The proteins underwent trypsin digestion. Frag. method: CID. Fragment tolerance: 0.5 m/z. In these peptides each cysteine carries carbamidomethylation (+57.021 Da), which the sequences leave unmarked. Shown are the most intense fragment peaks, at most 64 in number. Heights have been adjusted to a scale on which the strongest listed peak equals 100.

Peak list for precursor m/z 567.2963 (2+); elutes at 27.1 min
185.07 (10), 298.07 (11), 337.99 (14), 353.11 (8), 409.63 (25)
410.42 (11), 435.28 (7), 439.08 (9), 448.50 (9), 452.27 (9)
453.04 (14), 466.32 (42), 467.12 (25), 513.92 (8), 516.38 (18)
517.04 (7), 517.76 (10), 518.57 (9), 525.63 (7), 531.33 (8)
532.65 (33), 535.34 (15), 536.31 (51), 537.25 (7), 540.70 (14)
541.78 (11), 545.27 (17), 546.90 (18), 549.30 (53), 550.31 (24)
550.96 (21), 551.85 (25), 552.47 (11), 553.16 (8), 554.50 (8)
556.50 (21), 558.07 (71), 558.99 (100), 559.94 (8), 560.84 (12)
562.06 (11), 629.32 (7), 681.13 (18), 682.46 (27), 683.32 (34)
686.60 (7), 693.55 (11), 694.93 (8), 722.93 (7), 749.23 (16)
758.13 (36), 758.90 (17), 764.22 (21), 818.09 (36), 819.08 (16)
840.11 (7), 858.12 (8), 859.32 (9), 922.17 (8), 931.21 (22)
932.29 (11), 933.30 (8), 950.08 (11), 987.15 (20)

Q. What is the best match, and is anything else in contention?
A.
1. TTLHELYEK: 99%

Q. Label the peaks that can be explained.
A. y3 at 439.08, y4 at 551.85, y5 at 681.13, y6 at 818.09, y6^2 at 409.63, y7 at 931.21, y7^2 at 466.32, b4 at 453.04, b6 at 694.93, b7 at 858.12, b8 at 987.15, b7-18 at 840.11, parent-18^2 at 558.07, parent-17^2 at 558.99, y6 isotope at 819.08, y7 isotope at 932.29

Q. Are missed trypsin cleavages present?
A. There are none.

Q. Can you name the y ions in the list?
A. y3, y4, y5, y6 and y7.

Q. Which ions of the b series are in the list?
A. b4, b6, b7 and b8.